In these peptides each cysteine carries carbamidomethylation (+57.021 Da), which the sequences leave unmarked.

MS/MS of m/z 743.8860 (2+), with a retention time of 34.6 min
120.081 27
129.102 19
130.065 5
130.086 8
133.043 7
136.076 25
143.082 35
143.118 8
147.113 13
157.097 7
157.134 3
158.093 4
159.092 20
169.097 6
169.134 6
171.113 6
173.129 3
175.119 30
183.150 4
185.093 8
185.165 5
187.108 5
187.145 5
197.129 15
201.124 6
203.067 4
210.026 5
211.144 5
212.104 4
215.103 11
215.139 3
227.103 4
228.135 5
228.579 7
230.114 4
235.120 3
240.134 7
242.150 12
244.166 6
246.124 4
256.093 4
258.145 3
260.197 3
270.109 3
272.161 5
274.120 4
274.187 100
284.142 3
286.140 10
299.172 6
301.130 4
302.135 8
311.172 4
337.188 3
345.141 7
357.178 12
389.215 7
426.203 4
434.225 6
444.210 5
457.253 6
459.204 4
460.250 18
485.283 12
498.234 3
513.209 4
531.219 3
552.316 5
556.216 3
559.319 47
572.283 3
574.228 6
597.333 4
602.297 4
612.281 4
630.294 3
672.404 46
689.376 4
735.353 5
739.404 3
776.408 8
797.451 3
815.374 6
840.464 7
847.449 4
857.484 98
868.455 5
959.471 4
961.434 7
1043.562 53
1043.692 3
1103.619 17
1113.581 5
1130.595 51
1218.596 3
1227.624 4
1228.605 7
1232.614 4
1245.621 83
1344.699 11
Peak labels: 175.119 y(1) +R; 274.187 y(2) +V; 389.215 y(3) +D; 460.250 y(4) +A; 559.319 y(5) +V; 672.404 y(6) +I; 857.484 y(8) +NA; 1043.562 y(9) +W; 1130.595 y(10) +S; 1245.621 y(11) +D; 1344.699 y(12) +V; 143.082 b(2) +AA; 242.150 b(3) +V; 357.178 b(4) +D; 444.210 b(5) +S; 630.294 b(6) +W; 815.374 b(8) +NA; 158.093 y(1)-NH3; 840.464 y(8)-NH3; 1227.624 y(11)-H2O; 1228.605 y(11)-NH3; 426.203 b(5)-H2O; 612.281 b(6)-H2O; 602.297 a(6); 143.118 internal-AV-CO; 171.113 internal-AV; 187.108 internal-VD-CO; 203.067 internal-DS; 215.103 internal-VD; 246.124 internal-SW-CO; 274.120 internal-SW; 286.140 internal-AVD; 299.172 internal-NAI; 301.130 internal-WN; 302.135 internal-VDS; 159.092 imm(W)
Putative IDs: {"AAVDSWNAIVADVR": 0.99}
Mods: none
Molecular formula: C65H103N19O21
Calculated monoisotopic mass: 1485.7576 Da
Mass error: -0.1 ppm
Share of listed intensity explained: 65%
Bonds covered: 11 of 13
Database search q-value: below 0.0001
Protein match: E3 ubiquitin-protein ligase DZIP3 (DZIP3, Q86Y13)
Location: 907-920
Organism: Homo sapiens
Measured neutral mass: 1485.757 Da
Residues the ladder does not order: N7-A8

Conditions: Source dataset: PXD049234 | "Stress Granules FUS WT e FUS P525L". Organism: Homo sapiens. Digest: trypsin. Fragmentation: HCD; instrument: Orbitrap Exploris 480.